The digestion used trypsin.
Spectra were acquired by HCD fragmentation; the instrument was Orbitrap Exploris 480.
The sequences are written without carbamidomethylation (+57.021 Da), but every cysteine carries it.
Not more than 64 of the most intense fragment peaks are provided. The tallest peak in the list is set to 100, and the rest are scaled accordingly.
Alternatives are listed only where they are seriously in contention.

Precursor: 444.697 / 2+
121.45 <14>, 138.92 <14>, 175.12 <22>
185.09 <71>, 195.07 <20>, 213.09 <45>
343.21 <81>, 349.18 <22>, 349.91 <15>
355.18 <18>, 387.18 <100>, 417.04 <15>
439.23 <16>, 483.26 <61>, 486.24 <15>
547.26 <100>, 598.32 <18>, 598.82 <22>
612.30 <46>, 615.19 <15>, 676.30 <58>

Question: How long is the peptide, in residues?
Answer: Peptide length = 8 residues.

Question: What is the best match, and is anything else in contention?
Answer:
- DPEGM(ox)PAR, probability 0.99

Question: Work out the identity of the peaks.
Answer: 175.12: y1+ | 185.09: a2+ | 195.07: b2-H2O+ | 213.09: b2+ | 343.21: y3+ | 355.18: y7-CH4SO++ | 387.18: y7++ | 483.26: y5-CH4SO+ | 547.26: y5+ | 612.30: y6-CH4SO+ | 676.30: y6+

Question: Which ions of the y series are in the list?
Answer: y1, y3, y5, y6 and y7.

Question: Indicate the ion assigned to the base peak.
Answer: At m/z 387.18 the ion is y7++, which denotes the last 7 residues (PEGMPAR), charge 2+.

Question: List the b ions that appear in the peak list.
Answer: b2.